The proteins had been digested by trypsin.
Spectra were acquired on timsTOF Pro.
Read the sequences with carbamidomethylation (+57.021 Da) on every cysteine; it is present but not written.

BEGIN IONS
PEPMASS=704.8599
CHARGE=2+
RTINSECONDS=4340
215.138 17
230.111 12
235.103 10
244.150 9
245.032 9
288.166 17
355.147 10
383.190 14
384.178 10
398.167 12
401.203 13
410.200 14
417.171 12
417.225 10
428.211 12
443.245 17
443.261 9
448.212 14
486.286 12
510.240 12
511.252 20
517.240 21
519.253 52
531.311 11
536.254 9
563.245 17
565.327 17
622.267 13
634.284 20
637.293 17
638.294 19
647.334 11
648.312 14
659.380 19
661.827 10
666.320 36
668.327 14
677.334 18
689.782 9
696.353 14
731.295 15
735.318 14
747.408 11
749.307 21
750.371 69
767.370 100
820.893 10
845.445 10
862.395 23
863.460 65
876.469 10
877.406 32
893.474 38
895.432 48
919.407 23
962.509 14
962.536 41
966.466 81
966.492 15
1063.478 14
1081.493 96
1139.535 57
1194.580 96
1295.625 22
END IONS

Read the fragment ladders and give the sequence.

Neutral precursor mass: 1407.705 Da, from m/z 704.8599 at charge 2+.

y ladder, read from the C-terminal end, beginning with water plus a proton (19.018):
y ion 448.212: +429.194 = a stretch that the mass alone does not identify
y ion 519.253: +71.041 = A
y ion 666.320: +147.067 = F
y ion 767.370: +101.050 = T
y ion 895.432: +128.062 = Q
y ion 966.466: +71.034 = A
y ion 1081.493: +115.027 = D
y ion 1194.580: +113.087 = L/I
y ion 1295.625: +101.045 = T
Final y -> MH+: 113.09 = L/I

b series, N-terminal residue first, counted from a proton (1.007):
b2 215.138: +214.131 = a mass that would fit L/I + T
b4 443.245: +228.107 = a mass that would fit D + L/I, or E + V, or M + P

What the steps support is LTLDAQTFA[gap 429.194]; they leave the rest open. Each L may be isoleucine.

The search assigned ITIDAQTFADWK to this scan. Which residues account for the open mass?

DWK accounts for the 429.194 gap (calc. 429.201).
The whole peptide comes to 1407.703 Da, against 1407.705 measured.

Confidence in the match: near certain
Fragment ions: y3 = 448.212, y4 = 519.253, y5 = 666.320, y6 = 767.370, y7 = 895.432, y8 = 966.466, y9 = 1081.493, y10 = 1194.580, y11 = 1295.625, y11++ = 648.312, b2 = 215.138, b4 = 443.245, y7-H2O = 877.406, y9-H2O = 1063.478, parent-NH3++ = 696.353, internal QT = 230.111, internal TIDA = 401.203, internal IDAQ = 428.211